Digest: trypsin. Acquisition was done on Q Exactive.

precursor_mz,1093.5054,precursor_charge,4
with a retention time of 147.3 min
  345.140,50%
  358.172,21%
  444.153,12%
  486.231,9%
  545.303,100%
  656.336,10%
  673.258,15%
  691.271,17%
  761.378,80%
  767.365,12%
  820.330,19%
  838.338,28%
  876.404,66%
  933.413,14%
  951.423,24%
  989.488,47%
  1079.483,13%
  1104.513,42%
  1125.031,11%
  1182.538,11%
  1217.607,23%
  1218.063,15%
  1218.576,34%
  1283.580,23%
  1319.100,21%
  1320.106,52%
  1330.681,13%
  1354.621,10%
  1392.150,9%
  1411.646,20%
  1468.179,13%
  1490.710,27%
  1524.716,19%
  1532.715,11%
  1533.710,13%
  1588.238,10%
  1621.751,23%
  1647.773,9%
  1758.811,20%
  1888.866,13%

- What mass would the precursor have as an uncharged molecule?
  From (m/z − 1.00728) × 4 we get 4369.992 Da.

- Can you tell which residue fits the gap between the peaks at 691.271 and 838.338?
  Gap 147.067: phenylalanine (F), residue mass 147.068.

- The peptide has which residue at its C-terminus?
  Arginine [R].

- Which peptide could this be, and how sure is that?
  #1 TQDMGSAFIQTQQLNAAMADTFLEHMC(+57.02)LLDIDSEPTTAR [secure]

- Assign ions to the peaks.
  b3 345.140
int(QTQ) 358.172
int(QTQQ) 486.231
y5 545.303
y6-H2O 656.336
b7-H2O 673.258
b7 691.271
y7 761.378
b8-H2O 820.330
b8 838.338
y8 876.404
b9-H2O 933.413
b9 951.423
y9 989.488
b10 1079.483
y10 1104.513
y19++ 1125.031
y20++ 1182.538
y11 1217.607
y21++ 1218.063
y22++ 1283.580
y23++ 1319.100
y12 1330.681
y24++ 1354.621
y25++ 1411.646
y26++ 1468.179
y13 1490.710
b14-NH3 1532.715
b14-NH3 iso1 1533.710
y14 1621.751
y15 1758.811

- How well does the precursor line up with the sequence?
  The deviation from the calculated m/z of 1093.5064 is -0.9 ppm.